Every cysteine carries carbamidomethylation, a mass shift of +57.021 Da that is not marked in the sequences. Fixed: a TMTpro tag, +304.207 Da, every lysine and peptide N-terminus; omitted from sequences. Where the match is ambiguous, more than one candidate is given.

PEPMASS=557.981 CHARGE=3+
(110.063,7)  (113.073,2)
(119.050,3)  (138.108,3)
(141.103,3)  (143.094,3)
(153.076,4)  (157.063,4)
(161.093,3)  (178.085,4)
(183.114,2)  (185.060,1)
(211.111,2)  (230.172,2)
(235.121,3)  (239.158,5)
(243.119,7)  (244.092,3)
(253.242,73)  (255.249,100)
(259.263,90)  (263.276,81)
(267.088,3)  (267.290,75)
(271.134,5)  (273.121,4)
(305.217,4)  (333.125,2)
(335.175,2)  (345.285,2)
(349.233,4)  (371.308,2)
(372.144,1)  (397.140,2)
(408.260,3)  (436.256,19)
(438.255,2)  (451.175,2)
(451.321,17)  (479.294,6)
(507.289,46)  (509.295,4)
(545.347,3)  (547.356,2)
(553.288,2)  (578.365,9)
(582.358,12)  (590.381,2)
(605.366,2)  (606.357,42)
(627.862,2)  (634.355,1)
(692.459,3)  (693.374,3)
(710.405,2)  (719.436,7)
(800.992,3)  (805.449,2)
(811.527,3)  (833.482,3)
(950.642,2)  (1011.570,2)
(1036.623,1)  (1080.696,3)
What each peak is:
507.289  b2
606.357  b3
436.256  b1
451.321  y1
582.358  y2
578.365  a3
719.436  b4
479.294  a2
408.260  a1
833.482  b5
710.405  y3
Possible peptides: {"MAVLNEQMK": "99%"}
Mods: only the fixed ones
Calculated monoisotopic mass: 1670.9345 Da
Share of listed intensity explained: 23%
From protein: Nuclear autoantigenic sperm protein (Nasp, A0A8C2QDE0)
Location: 600-608
Species: Cricetulus griseus
Observed mass: 1670.921 Da
Residues the ladder does not order: none

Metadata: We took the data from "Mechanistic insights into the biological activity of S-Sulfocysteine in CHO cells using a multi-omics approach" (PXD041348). Taxon: Cricetulus griseus. Protease: trypsin. The peptides were measured on timsTOF Pro.